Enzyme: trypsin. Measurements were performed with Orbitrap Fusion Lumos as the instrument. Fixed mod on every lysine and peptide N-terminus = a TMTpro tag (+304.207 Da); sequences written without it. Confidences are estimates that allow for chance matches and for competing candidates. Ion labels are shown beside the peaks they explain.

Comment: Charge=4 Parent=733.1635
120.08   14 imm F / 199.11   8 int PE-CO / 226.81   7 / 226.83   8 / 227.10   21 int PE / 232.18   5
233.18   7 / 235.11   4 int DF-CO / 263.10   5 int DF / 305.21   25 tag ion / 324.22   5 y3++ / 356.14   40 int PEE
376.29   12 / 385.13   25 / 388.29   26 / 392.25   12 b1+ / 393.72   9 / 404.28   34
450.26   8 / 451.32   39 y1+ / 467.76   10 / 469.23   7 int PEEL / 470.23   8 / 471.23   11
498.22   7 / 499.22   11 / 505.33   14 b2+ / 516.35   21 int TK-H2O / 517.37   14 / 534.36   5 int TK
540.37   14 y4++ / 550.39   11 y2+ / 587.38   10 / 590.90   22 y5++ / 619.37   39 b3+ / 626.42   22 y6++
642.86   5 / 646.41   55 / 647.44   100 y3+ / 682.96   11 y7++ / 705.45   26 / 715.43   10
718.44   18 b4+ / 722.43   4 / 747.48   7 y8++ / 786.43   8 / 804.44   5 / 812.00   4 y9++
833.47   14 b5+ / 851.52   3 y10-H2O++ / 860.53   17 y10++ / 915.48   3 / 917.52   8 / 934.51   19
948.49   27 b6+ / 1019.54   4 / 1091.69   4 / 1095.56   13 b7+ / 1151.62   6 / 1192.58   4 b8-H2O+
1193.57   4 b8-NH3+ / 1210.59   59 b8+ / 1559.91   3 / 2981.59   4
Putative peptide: SINVDDFDPEELATKPVK
Confidence: 0.99
Mods: only the fixed ones
Formula: C113[13C]21H216N24[15N]6O41
Intensity explained: 62%
Bond coverage: 17 of 17
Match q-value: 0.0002
Observed mass: 2928.625 Da